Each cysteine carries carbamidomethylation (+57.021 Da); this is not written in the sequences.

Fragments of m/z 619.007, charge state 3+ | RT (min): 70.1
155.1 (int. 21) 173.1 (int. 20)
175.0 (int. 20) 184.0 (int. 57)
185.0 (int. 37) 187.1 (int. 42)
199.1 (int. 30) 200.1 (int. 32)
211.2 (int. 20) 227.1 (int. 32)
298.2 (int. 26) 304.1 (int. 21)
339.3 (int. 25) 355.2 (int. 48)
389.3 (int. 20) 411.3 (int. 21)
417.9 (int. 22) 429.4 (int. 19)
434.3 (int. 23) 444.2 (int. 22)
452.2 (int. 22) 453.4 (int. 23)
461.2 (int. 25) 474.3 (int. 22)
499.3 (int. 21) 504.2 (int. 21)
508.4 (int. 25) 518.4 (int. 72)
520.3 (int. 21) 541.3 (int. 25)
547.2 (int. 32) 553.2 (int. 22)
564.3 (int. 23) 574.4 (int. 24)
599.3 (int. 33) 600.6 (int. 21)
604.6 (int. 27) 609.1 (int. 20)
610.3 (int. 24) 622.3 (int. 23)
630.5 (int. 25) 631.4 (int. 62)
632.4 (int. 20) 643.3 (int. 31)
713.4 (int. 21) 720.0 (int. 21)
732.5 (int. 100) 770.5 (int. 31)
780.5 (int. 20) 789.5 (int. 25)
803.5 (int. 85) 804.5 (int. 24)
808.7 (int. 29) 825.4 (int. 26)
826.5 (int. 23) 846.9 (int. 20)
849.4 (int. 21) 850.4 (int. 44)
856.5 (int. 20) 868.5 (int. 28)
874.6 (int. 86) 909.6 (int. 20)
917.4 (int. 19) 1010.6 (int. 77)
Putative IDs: {"IGVFSYGSGLAATLYSLK[+8.0142]": "99%"}
Formula: C81[13C]6H135N17[15N]2O25; Calculated mass: 1854.0018 Da; Explained intensity: 31%; Cleavages seen: 9 of 17; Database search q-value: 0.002; Protein: Hydroxymethylglutaryl-CoA synthase, cytoplasmic (HMGCS1, Q01581); Species: Homo sapiens; Residues whose order the peaks leave open: I1-F4, S5-G9, S16-L17
Matched peaks: y1 at 155.1 | y3 at 355.2 | a4 at 389.3 | y4 at 518.4 | y5 at 631.4 | y5 M+1 at 632.4 | y14^2+ at 720.0 | y6 at 732.5 | y7 at 803.5 | y7 M+1 at 804.5 | y8-H2O at 856.5 | b9 at 868.5 | y8 at 874.6

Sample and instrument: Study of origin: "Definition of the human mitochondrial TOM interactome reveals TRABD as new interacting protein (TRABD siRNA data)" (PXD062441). The material is from Homo sapiens. The protease here was trypsin. Mass spectrometer: Orbitrap Ascend. Fragmentation method: HCD. Low-resolution MS/MS; allow 0.5 m/z on fragment masses.